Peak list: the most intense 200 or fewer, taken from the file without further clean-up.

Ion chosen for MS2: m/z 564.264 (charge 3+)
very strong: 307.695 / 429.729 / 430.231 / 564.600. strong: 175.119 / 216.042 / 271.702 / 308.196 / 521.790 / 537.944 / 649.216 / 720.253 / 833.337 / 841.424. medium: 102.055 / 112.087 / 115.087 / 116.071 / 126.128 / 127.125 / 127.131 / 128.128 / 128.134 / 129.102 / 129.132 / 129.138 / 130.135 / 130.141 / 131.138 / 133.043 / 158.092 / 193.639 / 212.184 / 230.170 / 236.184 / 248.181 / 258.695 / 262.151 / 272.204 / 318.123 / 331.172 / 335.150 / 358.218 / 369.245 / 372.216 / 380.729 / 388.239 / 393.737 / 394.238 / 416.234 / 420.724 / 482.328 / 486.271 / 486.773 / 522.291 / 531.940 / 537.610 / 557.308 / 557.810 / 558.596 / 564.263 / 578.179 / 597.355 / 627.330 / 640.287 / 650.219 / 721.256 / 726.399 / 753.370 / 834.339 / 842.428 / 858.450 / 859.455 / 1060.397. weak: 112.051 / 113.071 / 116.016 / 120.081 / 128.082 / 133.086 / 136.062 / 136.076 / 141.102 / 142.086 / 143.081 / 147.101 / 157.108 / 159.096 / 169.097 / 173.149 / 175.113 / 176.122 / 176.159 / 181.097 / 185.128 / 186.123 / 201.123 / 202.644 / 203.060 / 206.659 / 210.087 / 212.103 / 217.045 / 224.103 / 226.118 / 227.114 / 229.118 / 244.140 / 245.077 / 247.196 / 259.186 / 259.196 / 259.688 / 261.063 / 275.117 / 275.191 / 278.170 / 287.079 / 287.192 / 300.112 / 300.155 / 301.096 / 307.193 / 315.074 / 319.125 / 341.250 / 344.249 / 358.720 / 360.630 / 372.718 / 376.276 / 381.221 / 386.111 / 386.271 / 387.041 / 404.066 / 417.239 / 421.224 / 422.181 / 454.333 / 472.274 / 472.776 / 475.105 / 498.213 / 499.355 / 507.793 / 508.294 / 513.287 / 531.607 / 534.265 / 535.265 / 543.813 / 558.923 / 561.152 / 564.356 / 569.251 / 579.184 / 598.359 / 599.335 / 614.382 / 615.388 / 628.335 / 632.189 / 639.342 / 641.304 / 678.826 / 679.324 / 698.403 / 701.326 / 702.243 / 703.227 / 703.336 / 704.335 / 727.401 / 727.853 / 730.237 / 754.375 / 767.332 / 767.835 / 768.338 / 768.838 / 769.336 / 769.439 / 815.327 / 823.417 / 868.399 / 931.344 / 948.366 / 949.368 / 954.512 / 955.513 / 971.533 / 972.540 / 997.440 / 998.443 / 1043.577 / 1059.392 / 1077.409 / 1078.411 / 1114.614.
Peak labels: imm. E at 102.055, imm. R-17 at 112.087, internal-AA-28 at 115.087, tag reporter at 126.128, tag reporter at 127.125, tag reporter at 127.131, tag reporter at 128.128, tag reporter at 128.134, tag reporter at 129.132, tag reporter at 129.138, tag reporter at 130.135, tag reporter at 130.141, tag reporter at 131.138, imm. C(cam) at 133.043, imm. Y at 136.076, internal-AA at 143.081, y1-18 at 157.108, y1-17 at 158.092, y1-17 iso1 at 159.096, y1 at 175.119, y1 iso1 at 176.122, internal-LA at 185.128, b1^2 at 193.639, internal-LD-28 at 201.123, imm. Y(ph) at 216.042, imm. Y(ph) iso1 at 217.045, internal-LD at 229.118, whole tag at 230.170, internal-DE at 245.077, internal-AY(+79.97)-28 at 287.079, internal-DLA at 300.155, b3^2 at 307.695, b3^2 iso1 at 308.196, internal-AY(+79.97) at 315.074, y2-17 at 318.123, y2-17 iso1 at 319.125, y2 at 335.150, y5^2 at 360.630, b4^2 at 372.216, b4^2 iso1 at 372.718, internal-AAY(+79.97) at 386.111, b1 at 386.271, internal-Y(+79.97)C(+57.02) at 404.066, b5-18^2 at 420.724, b5-18^2 iso1 at 421.224, b5^2 at 429.729, b5^2 iso1 at 430.231, internal-AY(+79.97)C(+57.02) at 475.105, b2-17 at 482.328, b6^2 at 486.271, b6^2 iso1 at 486.773, b2 at 499.355, b7^2 at 521.790, b7^2 iso1 at 522.291, parent-98^3 at 531.607, b8^2 at 557.308, b8^2 iso1 at 557.810, parent-17^3 at 558.596, y3-17 at 561.152, parent^3 at 564.263, y3 at 578.179, y3 iso1 at 579.184, b3-17 at 597.355, b3-17 iso1 at 598.359, b3 at 614.382, b3 iso1 at 615.388, y4-17 at 632.189, y4 at 649.216, y4 iso1 at 650.219, b9^2 at 678.826, y5-17 at 703.227, y5 at 720.253, y5 iso1 at 721.256, b4-17 at 726.399, b4-17 iso1 at 727.401, y6 at 833.337, y6 iso1 at 834.339, b5-17 at 841.424, b5-17 iso1 at 842.428, b5 at 858.450, b5 iso1 at 859.455, y7-17 at 931.344, y7 at 948.366, y7 iso1 at 949.368, b6-17 at 954.512, b6 at 971.533, b6 iso1 at 972.540, y8-18 at 1059.392, y8 at 1077.409, y8 iso1 at 1078.411
Peptide call: (+229.16)-RLDEDLAAY(+79.97)C(+57.02)R - 99%
Modified residues: a TMT 6/10/11-plex tag on the N-terminus, phosphorylation on Y9 and carbamidomethylation on C10 | Formula: C65[13C]4H113N19[15N]O25PS | Monoisotopic mass: 1689.7749 Da | Explained intensity: 68% | Protein match: 2',3'-cyclic-nucleotide 3'-phosphodiesterase (CNP, P09543) | Position in protein: 102-112 | Organism: Homo sapiens | Precursor neutral mass: 1689.770 Da | Order not fixed by the main ion series: none

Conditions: The sample comes from Homo sapiens. Urea lysis, DTT/iodoacetamide, trypsin digestion, C18 desalting, TMT6/TMT10 (or TMT5) labelling; phosphotyrosine immunoprecipitation plus Fe-NTA spin column enrichment (supernatant kept); nanoLC on Agilent 1200 with Q Exactive/HF data-dependent acquisition. Experimental condition: strain: patient-derived xenograft line GBM84; material: glioblastoma xenograft tumour tissue; health: glioblastoma; method: TMT10plex labelling. Proteolysis: trypsin. The data were collected using HCD fragmentation.